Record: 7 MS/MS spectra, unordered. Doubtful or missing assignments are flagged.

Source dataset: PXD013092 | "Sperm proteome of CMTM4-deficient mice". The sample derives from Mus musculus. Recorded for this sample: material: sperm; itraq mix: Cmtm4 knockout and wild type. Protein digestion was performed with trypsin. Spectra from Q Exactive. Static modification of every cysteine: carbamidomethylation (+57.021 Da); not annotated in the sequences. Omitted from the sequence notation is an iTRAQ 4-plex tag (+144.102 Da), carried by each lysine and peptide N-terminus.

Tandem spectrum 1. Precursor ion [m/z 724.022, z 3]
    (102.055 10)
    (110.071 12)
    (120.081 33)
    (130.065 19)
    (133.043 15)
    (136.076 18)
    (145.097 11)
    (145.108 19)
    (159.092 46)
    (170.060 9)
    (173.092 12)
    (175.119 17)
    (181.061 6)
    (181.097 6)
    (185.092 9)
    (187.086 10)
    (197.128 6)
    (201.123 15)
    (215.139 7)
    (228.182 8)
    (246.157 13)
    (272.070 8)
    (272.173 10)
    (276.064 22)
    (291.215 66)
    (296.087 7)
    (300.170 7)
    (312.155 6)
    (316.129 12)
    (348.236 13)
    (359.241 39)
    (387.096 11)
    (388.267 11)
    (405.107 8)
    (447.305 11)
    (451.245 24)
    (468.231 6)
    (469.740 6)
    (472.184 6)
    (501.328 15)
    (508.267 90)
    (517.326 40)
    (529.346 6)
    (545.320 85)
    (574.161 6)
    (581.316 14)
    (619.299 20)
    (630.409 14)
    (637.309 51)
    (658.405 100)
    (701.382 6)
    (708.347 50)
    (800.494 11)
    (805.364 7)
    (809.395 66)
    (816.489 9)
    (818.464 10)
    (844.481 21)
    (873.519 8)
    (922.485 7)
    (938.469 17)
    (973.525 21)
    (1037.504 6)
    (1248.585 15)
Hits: {"TLWLWECDITAEGCK": "99%"}
Monoisotopic mass: 2169.0478 Da
Ion assignments:
    (102.055 10) <imm(E)>
    (110.071 12) <unknown>
    (120.081 33) <unknown>
    (130.065 19) <unknown>
    (133.043 15) <imm(C(cam))>
    (136.076 18) <unknown>
    (145.097 11) <internal-TA-28>
    (145.108 19) <whole tag>
    (159.092 46) <imm(W)>
    (170.060 9) <unknown>
    (173.092 12) <internal-TA>
    (175.119 17) <unknown>
    (181.061 6) <unknown>
    (181.097 6) <unknown>
    (185.092 9) <unknown>
    (187.086 10) <unknown>
    (197.128 6) <internal-IT-18>
    (201.123 15) <unknown>
    (215.139 7) <internal-IT>
    (228.182 8) <unknown>
    (246.157 13) <b1>
    (272.070 8) <unknown>
    (272.173 10) <unknown>
    (276.064 22) <internal-CD>
    (291.215 66) <y1>
    (296.087 7) <unknown>
    (300.170 7) <internal-LW>
    (312.155 6) <unknown>
    (316.129 12) <internal-WE>
    (348.236 13) <unknown>
    (359.241 39) <b2>
    (387.096 11) <internal-ECD-18>
    (388.267 11) <unknown>
    (405.107 8) <internal-ECD>
    (447.305 11) <unknown>
    (451.245 24) <y2>
    (468.231 6) <unknown>
    (469.740 6) <unknown>
    (472.184 6) <unknown>
    (501.328 15) <unknown>
    (508.267 90) <y3>
    (517.326 40) <a3>
    (529.346 6) <unknown>
    (545.320 85) <b3>
    (574.161 6) <unknown>
    (581.316 14) <unknown>
    (619.299 20) <y4-18>
    (630.409 14) <a4>
    (637.309 51) <y4>
    (658.405 100) <b4>
    (701.382 6) <unknown>
    (708.347 50) <y5>
    (800.494 11) <unknown>
    (805.364 7) <unknown>
    (809.395 66) <y6>
    (816.489 9) <a5>
    (818.464 10) <unknown>
    (844.481 21) <b5>
    (873.519 8) <unknown>
    (922.485 7) <y7>
    (938.469 17) <unknown>
    (973.525 21) <b6>
    (1037.504 6) <y8>
    (1248.585 15) <b8>

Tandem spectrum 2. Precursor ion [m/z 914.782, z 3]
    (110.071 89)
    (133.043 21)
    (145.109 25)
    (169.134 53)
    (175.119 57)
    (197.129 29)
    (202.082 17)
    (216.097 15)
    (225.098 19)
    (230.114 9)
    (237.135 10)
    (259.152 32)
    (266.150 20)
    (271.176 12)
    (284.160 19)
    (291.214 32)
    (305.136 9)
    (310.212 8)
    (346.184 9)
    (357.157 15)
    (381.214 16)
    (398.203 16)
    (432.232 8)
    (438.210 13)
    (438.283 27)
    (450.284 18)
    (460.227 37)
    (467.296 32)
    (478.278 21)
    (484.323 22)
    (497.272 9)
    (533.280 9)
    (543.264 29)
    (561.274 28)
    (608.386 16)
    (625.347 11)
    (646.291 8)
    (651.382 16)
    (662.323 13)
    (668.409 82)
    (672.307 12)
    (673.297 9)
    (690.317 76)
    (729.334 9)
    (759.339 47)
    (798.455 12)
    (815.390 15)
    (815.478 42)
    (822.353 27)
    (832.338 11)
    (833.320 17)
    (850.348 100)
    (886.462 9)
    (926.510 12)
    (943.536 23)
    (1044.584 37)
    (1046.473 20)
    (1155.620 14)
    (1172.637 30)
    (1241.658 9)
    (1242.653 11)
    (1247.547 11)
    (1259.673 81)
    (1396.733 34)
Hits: {"NSNTECPVSNVHSQTQFPSPVLR": "99%"}
Monoisotopic mass: 2741.3313 Da
Ion assignments:
    (110.071 89) <imm(H)>
    (133.043 21) <imm(C(cam))>
    (145.109 25) <whole tag>
    (169.134 53) <internal-PV-28>
    (175.119 57) <y1>
    (197.129 29) <internal-PV>
    (202.082 17) <internal-SN>
    (216.097 15) <internal-NT>
    (225.098 19) <internal-HS>
    (230.114 9) <internal-QT>
    (237.135 10) <internal-VH>
    (259.152 32) <b1>
    (266.150 20) <internal-PVS-18>
    (271.176 12) <y2-17>
    (284.160 19) <internal-PVS>
    (291.214 32) <unknown>
    (305.136 9) <unknown>
    (310.212 8) <internal-PVL>
    (346.184 9) <b2>
    (357.157 15) <internal-CPV>
    (381.214 16) <internal-PSPV>
    (398.203 16) <internal-PVSN>
    (432.232 8) <a3>
    (438.210 13) <internal-SNVH>
    (438.283 27) <unknown>
    (450.284 18) <unknown>
    (460.227 37) <b3>
    (467.296 32) <y4-17>
    (478.278 21) <unknown>
    (484.323 22) <y4>
    (497.272 9) <internal-PVSNV>
    (533.280 9) <a4>
    (543.264 29) <b4-18>
    (561.274 28) <b4>
    (608.386 16) <unknown>
    (625.347 11) <unknown>
    (646.291 8) <unknown>
    (651.382 16) <y6-17>
    (662.323 13) <a5>
    (668.409 82) <y6>
    (672.307 12) <b5-18>
    (673.297 9) <b5-17>
    (690.317 76) <b5>
    (729.334 9) <unknown>
    (759.339 47) <unknown>
    (798.455 12) <y7-17>
    (815.390 15) <unknown>
    (815.478 42) <y7>
    (822.353 27) <a6>
    (832.338 11) <b6-18>
    (833.320 17) <b6-17>
    (850.348 100) <b6>
    (886.462 9) <unknown>
    (926.510 12) <y8-17>
    (943.536 23) <y8>
    (1044.584 37) <y9>
    (1046.473 20) <b8>
    (1155.620 14) <y10-17>
    (1172.637 30) <y10>
    (1241.658 9) <y11-18>
    (1242.653 11) <y11-17>
    (1247.547 11) <b10>
    (1259.673 81) <y11>
    (1396.733 34) <y12>

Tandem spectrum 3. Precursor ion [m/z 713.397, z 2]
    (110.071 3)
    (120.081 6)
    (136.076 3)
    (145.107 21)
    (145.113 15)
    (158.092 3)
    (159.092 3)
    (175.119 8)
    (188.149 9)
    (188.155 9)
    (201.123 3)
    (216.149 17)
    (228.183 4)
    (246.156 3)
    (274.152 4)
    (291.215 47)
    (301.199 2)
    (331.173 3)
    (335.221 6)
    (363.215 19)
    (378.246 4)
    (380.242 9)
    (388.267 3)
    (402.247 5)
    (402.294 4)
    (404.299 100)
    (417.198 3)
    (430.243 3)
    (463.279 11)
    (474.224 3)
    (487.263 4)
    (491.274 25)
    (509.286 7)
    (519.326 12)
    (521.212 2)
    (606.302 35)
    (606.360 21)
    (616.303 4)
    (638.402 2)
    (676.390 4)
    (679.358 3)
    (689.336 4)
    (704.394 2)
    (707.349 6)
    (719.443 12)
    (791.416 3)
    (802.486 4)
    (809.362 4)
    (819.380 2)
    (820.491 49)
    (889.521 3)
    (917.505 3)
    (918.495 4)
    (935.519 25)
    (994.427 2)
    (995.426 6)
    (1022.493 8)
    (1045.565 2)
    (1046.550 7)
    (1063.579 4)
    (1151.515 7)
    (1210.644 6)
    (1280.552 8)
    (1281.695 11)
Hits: {"VNEATEFLSK": "60%"}
Ion assignments:
    (110.071 3) <unknown>
    (120.081 6) <imm(F)>
    (136.076 3) <unknown>
    (145.107 21) <unknown>
    (145.113 15) <unknown>
    (158.092 3) <unknown>
    (159.092 3) <unknown>
    (175.119 8) <unknown>
    (188.149 9) <unknown>
    (188.155 9) <unknown>
    (201.123 3) <unknown>
    (216.149 17) <unknown>
    (228.183 4) <unknown>
    (246.156 3) <unknown>
    (274.152 4) <unknown>
    (291.215 47) <y1>
    (301.199 2) <unknown>
    (331.173 3) <unknown>
    (335.221 6) <unknown>
    (363.215 19) <unknown>
    (378.246 4) <y2>
    (380.242 9) <unknown>
    (388.267 3) <unknown>
    (402.247 5) <unknown>
    (402.294 4) <unknown>
    (404.299 100) <unknown>
    (417.198 3) <unknown>
    (430.243 3) <unknown>
    (463.279 11) <unknown>
    (474.224 3) <unknown>
    (487.263 4) <b3>
    (491.274 25) <unknown>
    (509.286 7) <unknown>
    (519.326 12) <unknown>
    (521.212 2) <unknown>
    (606.302 35) <unknown>
    (606.360 21) <unknown>
    (616.303 4) <unknown>
    (638.402 2) <y4>
    (676.390 4) <unknown>
    (679.358 3) <unknown>
    (689.336 4) <unknown>
    (704.394 2) <parent-18^2>
    (707.349 6) <unknown>
    (719.443 12) <unknown>
    (791.416 3) <unknown>
    (802.486 4) <unknown>
    (809.362 4) <unknown>
    (819.380 2) <unknown>
    (820.491 49) <unknown>
    (889.521 3) <unknown>
    (917.505 3) <unknown>
    (918.495 4) <unknown>
    (935.519 25) <unknown>
    (994.427 2) <unknown>
    (995.426 6) <unknown>
    (1022.493 8) <unknown>
    (1045.565 2) <unknown>
    (1046.550 7) <unknown>
    (1063.579 4) <unknown>
    (1151.515 7) <unknown>
    (1210.644 6) <unknown>
    (1280.552 8) <unknown>
    (1281.695 11) <unknown>

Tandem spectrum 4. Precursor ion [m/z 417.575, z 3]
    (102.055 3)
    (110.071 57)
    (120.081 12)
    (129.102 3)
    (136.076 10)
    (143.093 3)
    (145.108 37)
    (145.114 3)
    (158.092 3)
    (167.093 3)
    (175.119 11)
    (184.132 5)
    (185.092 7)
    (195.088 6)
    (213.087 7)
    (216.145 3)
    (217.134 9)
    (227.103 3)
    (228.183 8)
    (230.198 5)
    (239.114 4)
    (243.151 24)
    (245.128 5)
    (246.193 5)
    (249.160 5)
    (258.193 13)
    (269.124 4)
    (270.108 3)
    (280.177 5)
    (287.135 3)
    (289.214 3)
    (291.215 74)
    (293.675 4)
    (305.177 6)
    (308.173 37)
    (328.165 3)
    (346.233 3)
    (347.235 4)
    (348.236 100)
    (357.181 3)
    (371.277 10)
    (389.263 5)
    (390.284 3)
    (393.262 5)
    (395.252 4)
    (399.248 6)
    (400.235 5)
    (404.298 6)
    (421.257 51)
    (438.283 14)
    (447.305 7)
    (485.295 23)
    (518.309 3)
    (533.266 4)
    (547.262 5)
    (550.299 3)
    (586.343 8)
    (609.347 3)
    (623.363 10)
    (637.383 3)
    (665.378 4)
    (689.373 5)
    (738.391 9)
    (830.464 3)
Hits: {"YIPFTHGK": "99%"}
Monoisotopic mass: 1249.7063 Da
Ion assignments:
    (102.055 3) <unknown>
    (110.071 57) <imm(H)>
    (120.081 12) <imm(F)>
    (129.102 3) <unknown>
    (136.076 10) <imm(Y)>
    (143.093 3) <unknown>
    (145.108 37) <whole tag>
    (145.114 3) <unknown>
    (158.092 3) <unknown>
    (167.093 3) <internal-HG-28>
    (175.119 11) <unknown>
    (184.132 5) <unknown>
    (185.092 7) <unknown>
    (195.088 6) <internal-HG>
    (213.087 7) <unknown>
    (216.145 3) <unknown>
    (217.134 9) <internal-PF-28>
    (227.103 3) <unknown>
    (228.183 8) <unknown>
    (230.198 5) <unknown>
    (239.114 4) <internal-TH>
    (243.151 24) <y3^2>
    (245.128 5) <internal-PF>
    (246.193 5) <unknown>
    (249.160 5) <unknown>
    (258.193 13) <unknown>
    (269.124 4) <unknown>
    (270.108 3) <unknown>
    (280.177 5) <a1>
    (287.135 3) <unknown>
    (289.214 3) <unknown>
    (291.215 74) <y1>
    (293.675 4) <y4^2>
    (305.177 6) <unknown>
    (308.173 37) <b1>
    (328.165 3) <unknown>
    (346.233 3) <unknown>
    (347.235 4) <unknown>
    (348.236 100) <y2>
    (357.181 3) <unknown>
    (371.277 10) <unknown>
    (389.263 5) <unknown>
    (390.284 3) <unknown>
    (393.262 5) <a2>
    (395.252 4) <unknown>
    (399.248 6) <unknown>
    (400.235 5) <unknown>
    (404.298 6) <unknown>
    (421.257 51) <b2>
    (438.283 14) <unknown>
    (447.305 7) <unknown>
    (485.295 23) <y3>
    (518.309 3) <b3>
    (533.266 4) <unknown>
    (547.262 5) <unknown>
    (550.299 3) <unknown>
    (586.343 8) <y4>
    (609.347 3) <unknown>
    (623.363 10) <unknown>
    (637.383 3) <a4>
    (665.378 4) <b4>
    (689.373 5) <unknown>
    (738.391 9) <unknown>
    (830.464 3) <y6>

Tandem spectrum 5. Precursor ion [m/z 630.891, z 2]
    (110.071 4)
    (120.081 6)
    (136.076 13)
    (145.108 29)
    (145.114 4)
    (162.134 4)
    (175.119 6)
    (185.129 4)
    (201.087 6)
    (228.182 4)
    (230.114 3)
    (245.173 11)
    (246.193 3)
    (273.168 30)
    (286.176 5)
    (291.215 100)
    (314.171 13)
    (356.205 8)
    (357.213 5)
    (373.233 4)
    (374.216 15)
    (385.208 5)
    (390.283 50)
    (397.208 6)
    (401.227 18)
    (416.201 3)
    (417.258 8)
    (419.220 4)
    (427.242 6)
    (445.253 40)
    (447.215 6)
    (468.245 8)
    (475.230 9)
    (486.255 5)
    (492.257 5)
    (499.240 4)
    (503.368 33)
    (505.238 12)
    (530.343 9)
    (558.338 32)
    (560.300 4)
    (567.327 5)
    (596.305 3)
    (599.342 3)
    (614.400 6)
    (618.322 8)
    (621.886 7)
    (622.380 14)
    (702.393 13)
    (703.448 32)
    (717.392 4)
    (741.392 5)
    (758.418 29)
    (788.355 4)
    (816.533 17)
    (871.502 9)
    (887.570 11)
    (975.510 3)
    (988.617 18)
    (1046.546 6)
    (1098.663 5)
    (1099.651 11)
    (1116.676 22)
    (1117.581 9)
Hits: {"QTALAELVK": "99%"}
Monoisotopic mass: 1259.7693 Da
Ion assignments:
    (110.071 4) <unknown>
    (120.081 6) <unknown>
    (136.076 13) <unknown>
    (145.108 29) <whole tag>
    (145.114 4) <unknown>
    (162.134 4) <unknown>
    (175.119 6) <unknown>
    (185.129 4) <internal-AL>
    (201.087 6) <internal-AE>
    (228.182 4) <unknown>
    (230.114 3) <unknown>
    (245.173 11) <a1>
    (246.193 3) <unknown>
    (273.168 30) <b1>
    (286.176 5) <internal-TAL>
    (291.215 100) <y1>
    (314.171 13) <internal-LAE>
    (356.205 8) <b2-18>
    (357.213 5) <internal-TALA>
    (373.233 4) <unknown>
    (374.216 15) <b2>
    (385.208 5) <internal-ALAE>
    (390.283 50) <y2>
    (397.208 6) <unknown>
    (401.227 18) <unknown>
    (416.201 3) <unknown>
    (417.258 8) <a3>
    (419.220 4) <unknown>
    (427.242 6) <b3-18>
    (445.253 40) <b3>
    (447.215 6) <unknown>
    (468.245 8) <unknown>
    (475.230 9) <unknown>
    (486.255 5) <unknown>
    (492.257 5) <unknown>
    (499.240 4) <unknown>
    (503.368 33) <y3>
    (505.238 12) <unknown>
    (530.343 9) <a4>
    (558.338 32) <b4>
    (560.300 4) <unknown>
    (567.327 5) <unknown>
    (596.305 3) <unknown>
    (599.342 3) <unknown>
    (614.400 6) <y4-18>
    (618.322 8) <unknown>
    (621.886 7) <parent-18^2>
    (622.380 14) <parent-17^2>
    (702.393 13) <unknown>
    (703.448 32) <y5>
    (717.392 4) <unknown>
    (741.392 5) <b6-17>
    (758.418 29) <b6>
    (788.355 4) <unknown>
    (816.533 17) <y6>
    (871.502 9) <b7>
    (887.570 11) <y7>
    (975.510 3) <unknown>
    (988.617 18) <y8>
    (1046.546 6) <unknown>
    (1098.663 5) <unknown>
    (1099.651 11) <unknown>
    (1116.676 22) <unknown>
    (1117.581 9) <unknown>

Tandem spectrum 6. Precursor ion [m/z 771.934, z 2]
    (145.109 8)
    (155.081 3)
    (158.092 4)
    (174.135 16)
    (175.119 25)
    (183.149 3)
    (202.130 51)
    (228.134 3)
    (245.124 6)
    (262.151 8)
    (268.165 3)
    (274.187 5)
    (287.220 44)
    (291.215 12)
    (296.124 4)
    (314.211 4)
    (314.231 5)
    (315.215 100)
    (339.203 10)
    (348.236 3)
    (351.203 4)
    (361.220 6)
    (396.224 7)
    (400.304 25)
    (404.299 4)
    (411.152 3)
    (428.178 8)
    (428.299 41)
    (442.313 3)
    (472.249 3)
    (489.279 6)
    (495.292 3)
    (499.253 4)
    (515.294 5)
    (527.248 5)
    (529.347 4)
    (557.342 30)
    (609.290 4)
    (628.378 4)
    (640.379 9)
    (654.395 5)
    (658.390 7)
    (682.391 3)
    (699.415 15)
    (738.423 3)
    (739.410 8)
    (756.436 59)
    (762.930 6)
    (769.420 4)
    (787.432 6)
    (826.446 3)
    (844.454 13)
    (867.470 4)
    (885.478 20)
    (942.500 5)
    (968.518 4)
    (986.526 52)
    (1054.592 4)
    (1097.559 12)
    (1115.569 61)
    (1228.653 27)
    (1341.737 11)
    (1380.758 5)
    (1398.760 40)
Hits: {"GLIETEGPLQVSR": "99%"}
Monoisotopic mass: 1541.8535 Da
Ion assignments:
    (145.109 8) <whole tag>
    (155.081 3) <internal-GP>
    (158.092 4) <y1-17>
    (174.135 16) <a1>
    (175.119 25) <y1>
    (183.149 3) <unknown>
    (202.130 51) <b1>
    (228.134 3) <internal-QV>
    (245.124 6) <y2-17>
    (262.151 8) <y2>
    (268.165 3) <internal-GPL>
    (274.187 5) <unknown>
    (287.220 44) <a2>
    (291.215 12) <unknown>
    (296.124 4) <unknown>
    (314.211 4) <unknown>
    (314.231 5) <unknown>
    (315.215 100) <b2>
    (339.203 10) <internal-PLQ>
    (348.236 3) <unknown>
    (351.203 4) <unknown>
    (361.220 6) <y3>
    (396.224 7) <internal-GPLQ>
    (400.304 25) <a3>
    (404.299 4) <unknown>
    (411.152 3) <unknown>
    (428.178 8) <unknown>
    (428.299 41) <b3>
    (442.313 3) <unknown>
    (472.249 3) <y4-17>
    (489.279 6) <y4>
    (495.292 3) <unknown>
    (499.253 4) <unknown>
    (515.294 5) <unknown>
    (527.248 5) <unknown>
    (529.347 4) <a4>
    (557.342 30) <b4>
    (609.290 4) <unknown>
    (628.378 4) <unknown>
    (640.379 9) <b5-18>
    (654.395 5) <unknown>
    (658.390 7) <b5>
    (682.391 3) <y6-17>
    (699.415 15) <y6>
    (738.423 3) <y7-18>
    (739.410 8) <y7-17>
    (756.436 59) <y7>
    (762.930 6) <parent-18^2>
    (769.420 4) <b6-18>
    (787.432 6) <b6>
    (826.446 3) <b7-18>
    (844.454 13) <b7>
    (867.470 4) <y8-18>
    (885.478 20) <y8>
    (942.500 5) <unknown>
    (968.518 4) <y9-18>
    (986.526 52) <y9>
    (1054.592 4) <b9>
    (1097.559 12) <y10-18>
    (1115.569 61) <y10>
    (1228.653 27) <y11>
    (1341.737 11) <y12>
    (1380.758 5) <unknown>
    (1398.760 40) <unknown>

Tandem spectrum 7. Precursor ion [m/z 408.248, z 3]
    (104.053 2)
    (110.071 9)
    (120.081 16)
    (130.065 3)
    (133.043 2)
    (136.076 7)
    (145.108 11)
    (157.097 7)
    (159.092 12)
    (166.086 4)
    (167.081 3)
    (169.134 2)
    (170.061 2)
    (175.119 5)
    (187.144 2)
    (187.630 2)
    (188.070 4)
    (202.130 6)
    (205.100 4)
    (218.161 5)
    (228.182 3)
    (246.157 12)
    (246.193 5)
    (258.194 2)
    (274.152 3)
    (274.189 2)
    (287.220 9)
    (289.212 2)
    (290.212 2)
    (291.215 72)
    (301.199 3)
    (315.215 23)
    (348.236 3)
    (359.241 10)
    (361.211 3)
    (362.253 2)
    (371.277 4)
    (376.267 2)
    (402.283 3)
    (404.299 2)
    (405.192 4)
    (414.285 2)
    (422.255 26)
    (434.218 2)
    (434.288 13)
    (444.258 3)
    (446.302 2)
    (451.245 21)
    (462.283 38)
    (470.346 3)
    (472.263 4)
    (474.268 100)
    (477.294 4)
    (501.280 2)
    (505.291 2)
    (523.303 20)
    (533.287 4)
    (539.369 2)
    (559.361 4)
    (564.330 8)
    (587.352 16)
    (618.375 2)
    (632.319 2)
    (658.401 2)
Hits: {"TLDLLTMK": "99%"}
Monoisotopic mass: 1221.7246 Da
Ion assignments:
    (104.053 2) <imm(M)>
    (110.071 9) <unknown>
    (120.081 16) <unknown>
    (130.065 3) <unknown>
    (133.043 2) <unknown>
    (136.076 7) <unknown>
    (145.108 11) <whole tag>
    (157.097 7) <unknown>
    (159.092 12) <unknown>
    (166.086 4) <unknown>
    (167.081 3) <unknown>
    (169.134 2) <unknown>
    (170.061 2) <unknown>
    (175.119 5) <unknown>
    (187.144 2) <unknown>
    (187.630 2) <unknown>
    (188.070 4) <unknown>
    (202.130 6) <unknown>
    (205.100 4) <unknown>
    (218.161 5) <a1>
    (228.182 3) <unknown>
    (246.157 12) <b1>
    (246.193 5) <unknown>
    (258.194 2) <unknown>
    (274.152 3) <unknown>
    (274.189 2) <y1-17>
    (287.220 9) <unknown>
    (289.212 2) <unknown>
    (290.212 2) <unknown>
    (291.215 72) <y1>
    (301.199 3) <unknown>
    (315.215 23) <unknown>
    (348.236 3) <unknown>
    (359.241 10) <b2>
    (361.211 3) <unknown>
    (362.253 2) <unknown>
    (371.277 4) <unknown>
    (376.267 2) <unknown>
    (402.283 3) <unknown>
    (404.299 2) <unknown>
    (405.192 4) <unknown>
    (414.285 2) <unknown>
    (422.255 26) <y2>
    (434.218 2) <unknown>
    (434.288 13) <unknown>
    (444.258 3) <unknown>
    (446.302 2) <unknown>
    (451.245 21) <unknown>
    (462.283 38) <unknown>
    (470.346 3) <unknown>
    (472.263 4) <unknown>
    (474.268 100) <b3>
    (477.294 4) <unknown>
    (501.280 2) <unknown>
    (505.291 2) <y3-18>
    (523.303 20) <y3>
    (533.287 4) <unknown>
    (539.369 2) <unknown>
    (559.361 4) <a4>
    (564.330 8) <unknown>
    (587.352 16) <b4>
    (618.375 2) <y4-18>
    (632.319 2) <unknown>
    (658.401 2) <unknown>